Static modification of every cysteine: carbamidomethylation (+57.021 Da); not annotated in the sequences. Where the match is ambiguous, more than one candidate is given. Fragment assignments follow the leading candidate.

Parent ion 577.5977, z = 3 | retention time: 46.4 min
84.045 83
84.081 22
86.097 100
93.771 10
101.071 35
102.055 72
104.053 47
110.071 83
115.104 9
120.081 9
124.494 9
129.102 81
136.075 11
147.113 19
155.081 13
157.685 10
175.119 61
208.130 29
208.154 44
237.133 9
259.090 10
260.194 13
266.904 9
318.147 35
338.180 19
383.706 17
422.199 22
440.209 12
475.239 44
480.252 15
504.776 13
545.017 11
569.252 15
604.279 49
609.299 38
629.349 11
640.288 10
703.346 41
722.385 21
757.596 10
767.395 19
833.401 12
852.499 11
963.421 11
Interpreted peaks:
84.045  a1
84.081  imm. K-NH3
101.071  imm. Q
102.055  imm. E
104.053  imm. M
110.071  imm. H
136.075  imm. Y
155.081  a2
175.119  y1
259.090  int(EE)
338.180  y2
422.199  b4-H2O
440.209  b4
475.239  y3
569.252  b5
604.279  y4
640.288  b6
703.346  y5
963.421  y7
Proposed peptides:
#1 [-17.0265]-QAKEEAQMEVEHYR (0.99)
Elemental formula: C73H111N21O26S | Calculated monoisotopic mass: 1729.7730 Da | Organism: Felis catus | Measured neutral mass: 1729.771 Da

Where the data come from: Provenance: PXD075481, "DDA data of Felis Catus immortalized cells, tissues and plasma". Taxon: Felis catus. Recorded for this sample: material: brain tissue; health: healthy. The enzyme used for digestion was trypsin. Peptides were fragmented with HCD and the spectra were recorded on Q Exactive HF.